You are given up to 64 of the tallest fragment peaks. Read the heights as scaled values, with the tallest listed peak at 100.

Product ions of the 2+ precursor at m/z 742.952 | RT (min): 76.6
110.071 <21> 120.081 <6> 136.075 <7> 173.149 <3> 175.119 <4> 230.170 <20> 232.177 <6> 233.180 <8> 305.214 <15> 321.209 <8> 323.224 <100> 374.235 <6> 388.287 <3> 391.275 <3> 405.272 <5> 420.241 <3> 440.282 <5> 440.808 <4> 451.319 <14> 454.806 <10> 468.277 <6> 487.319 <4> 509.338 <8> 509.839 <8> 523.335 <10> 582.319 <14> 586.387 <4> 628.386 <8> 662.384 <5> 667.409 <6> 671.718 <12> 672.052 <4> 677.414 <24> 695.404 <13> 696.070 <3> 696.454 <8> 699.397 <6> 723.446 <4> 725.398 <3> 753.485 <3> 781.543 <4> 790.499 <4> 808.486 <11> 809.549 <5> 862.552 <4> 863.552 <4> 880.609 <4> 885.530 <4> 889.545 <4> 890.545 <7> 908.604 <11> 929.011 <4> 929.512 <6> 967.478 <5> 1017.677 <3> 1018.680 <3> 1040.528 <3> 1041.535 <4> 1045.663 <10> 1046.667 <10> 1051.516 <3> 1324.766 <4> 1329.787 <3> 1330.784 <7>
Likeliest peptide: (+304.21)-YNLLPEK(+304.21), low, 45% or (+304.21)-YNILPEK(+304.21), low, 45%
Matched peaks (first sequence): y(1) +K(+304.21) at 451.319, y(3) +PE at 677.414, y(4) +L at 790.499, b(1) +(+304.21)-Y at 468.277, b(2) +N at 582.319, b(3) +L at 695.404, b(4) +L at 808.486, a(1) at 440.282, a(3) at 667.409, immonium Y at 136.075, tag ion at 305.214

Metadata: The sample derives from Homo sapiens. Digestion of the proteins employed trypsin. Fragment spectra were generated by HCD and measured on Orbitrap Exploris 480.